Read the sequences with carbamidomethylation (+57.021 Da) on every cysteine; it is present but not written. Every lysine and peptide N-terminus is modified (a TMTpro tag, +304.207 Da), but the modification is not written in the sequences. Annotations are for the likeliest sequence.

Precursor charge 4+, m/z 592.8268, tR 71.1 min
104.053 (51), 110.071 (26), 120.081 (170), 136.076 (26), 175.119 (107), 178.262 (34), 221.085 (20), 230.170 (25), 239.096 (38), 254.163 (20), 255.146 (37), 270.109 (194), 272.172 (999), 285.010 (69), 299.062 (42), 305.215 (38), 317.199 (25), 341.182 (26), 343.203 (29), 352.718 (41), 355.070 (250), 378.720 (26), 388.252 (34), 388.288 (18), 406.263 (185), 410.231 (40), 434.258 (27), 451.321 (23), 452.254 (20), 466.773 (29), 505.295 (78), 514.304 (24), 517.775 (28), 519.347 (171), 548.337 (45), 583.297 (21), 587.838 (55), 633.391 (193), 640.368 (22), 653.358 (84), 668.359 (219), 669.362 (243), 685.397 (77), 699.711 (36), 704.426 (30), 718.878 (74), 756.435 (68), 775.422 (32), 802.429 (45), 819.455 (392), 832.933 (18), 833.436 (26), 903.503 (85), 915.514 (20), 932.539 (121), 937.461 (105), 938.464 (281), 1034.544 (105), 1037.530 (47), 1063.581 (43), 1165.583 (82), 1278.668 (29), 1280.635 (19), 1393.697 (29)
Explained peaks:
m/z 175.12: y1 +R
m/z 272.17: y2 +P
m/z 514.30: y6^2+
m/z 343.20: y6^3+
m/z 587.84: y7^2+ +F
m/z 653.36: y8^2+ +M
m/z 718.88: y9^2+ +M
m/z 775.42: y10^2+ +L
m/z 832.93: y11^2+ +D
m/z 406.26: b1 +T
m/z 519.35: b2 +L
m/z 633.39: b3 +N
m/z 704.43: b4 +A
m/z 819.46: b5 +D
m/z 932.54: b6 +L
m/z 1063.58: b7 +M
m/z 699.71: b13^3+
m/z 254.16: y2-H2O
m/z 255.15: y2-NH3
m/z 505.30: y6-H2O^2+
m/z 802.43: b5-NH3
m/z 915.51: b6-NH3
m/z 548.34: KD internal
m/z 685.40: HKD internal
m/z 756.44: AHKD internal
m/z 104.05: imm(M)
m/z 110.07: imm(H)
m/z 120.08: imm(F)
m/z 305.22: intact tag
m/z 833.44: y11^2+ M+1
Possible peptides:
1. TLNADLMMFAHKDPR (almost certain, 99%)
Mods: only the fixed ones
Elemental formula: C92[13C]14H172N24[15N]4O28S2
Calculated mass: 2367.2688 Da
Bond coverage: 11 of 14
Protein match: Laminin subunit alpha-2 (Lama2, Q60675)
Protein's organism: Mus musculus
Order taken from the database: A10-D13

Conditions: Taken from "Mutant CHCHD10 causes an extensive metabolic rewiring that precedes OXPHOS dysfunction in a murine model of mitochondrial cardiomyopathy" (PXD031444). Species of origin: Mus musculus. Conditions of this sample: material: heart. Proteolytic enzyme: trypsin. The instrument was Orbitrap Fusion Lumos, and the fragmentation method was HCD.